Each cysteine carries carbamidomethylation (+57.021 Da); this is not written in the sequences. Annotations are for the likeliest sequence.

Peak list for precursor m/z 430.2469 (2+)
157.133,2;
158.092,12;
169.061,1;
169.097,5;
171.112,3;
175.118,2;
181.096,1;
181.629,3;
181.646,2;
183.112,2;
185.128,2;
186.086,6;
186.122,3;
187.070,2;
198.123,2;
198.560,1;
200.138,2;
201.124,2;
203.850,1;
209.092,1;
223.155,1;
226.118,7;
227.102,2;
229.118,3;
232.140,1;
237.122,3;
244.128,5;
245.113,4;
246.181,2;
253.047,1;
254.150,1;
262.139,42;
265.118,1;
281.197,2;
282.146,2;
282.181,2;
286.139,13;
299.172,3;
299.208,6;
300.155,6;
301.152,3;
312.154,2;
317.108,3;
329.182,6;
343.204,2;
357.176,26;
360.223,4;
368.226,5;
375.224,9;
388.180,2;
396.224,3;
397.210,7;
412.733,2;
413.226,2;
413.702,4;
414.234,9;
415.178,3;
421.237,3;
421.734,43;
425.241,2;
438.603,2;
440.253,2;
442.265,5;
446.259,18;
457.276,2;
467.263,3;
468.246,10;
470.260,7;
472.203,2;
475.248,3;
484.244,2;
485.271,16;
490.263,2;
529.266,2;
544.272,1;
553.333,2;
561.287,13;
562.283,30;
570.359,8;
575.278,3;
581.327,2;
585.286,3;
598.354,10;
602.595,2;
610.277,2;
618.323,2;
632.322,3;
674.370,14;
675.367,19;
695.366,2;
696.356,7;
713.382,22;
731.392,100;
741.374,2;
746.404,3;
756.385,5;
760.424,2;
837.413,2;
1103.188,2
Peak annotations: {"int(AI-CO)": 157.13, "b2-NH3": 169.10, "int(GL)": 171.11, "int(AI)": 185.13, "b2": 186.12, "int(DA)": 187.07, "int(LD-CO)": 201.12, "int(LD)": 229.12, "y2-H2O": 244.13, "y2-NH3": 245.11, "y2": 262.14, "b3-H2O": 281.20, "b3-NH3": 282.18, "int(GLD)": 286.14, "b3": 299.21, "int(LDA)": 300.16, "int(GLDA)": 357.18, "y3": 375.22, "b4-H2O": 396.22, "b4-NH3": 397.21, "b4": 414.23, "precursor-NH3++": 421.73, "y4": 446.26, "a5": 457.28, "b5-H2O": 467.26, "b5-NH3": 468.25, "b5": 485.27, "y5": 561.29, "a6": 570.36, "b6-NH3": 581.33, "b6": 598.35, "y6": 674.37, "b7-H2O": 695.37, "b7-NH3": 696.36, "b7": 713.38, "y7": 731.39}
Suggested sequence: KGLDAIDK, probability 99%
Mods: none | Chemical formula: C37H66N10O13 | Calculated monoisotopic mass: 858.4811 Da | Precursor error: -2.1 ppm | Explained intensity: 66% | Measured neutral mass: 858.479 Da | Order not shown by the fragments: none

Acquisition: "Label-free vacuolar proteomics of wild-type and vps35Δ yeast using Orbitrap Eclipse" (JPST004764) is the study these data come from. The sample was obtained from Saccharomyces cerevisiae. Digestion was done with trypsin. The instrument in this experiment was Orbitrap Eclipse; ions were fragmented by HCD.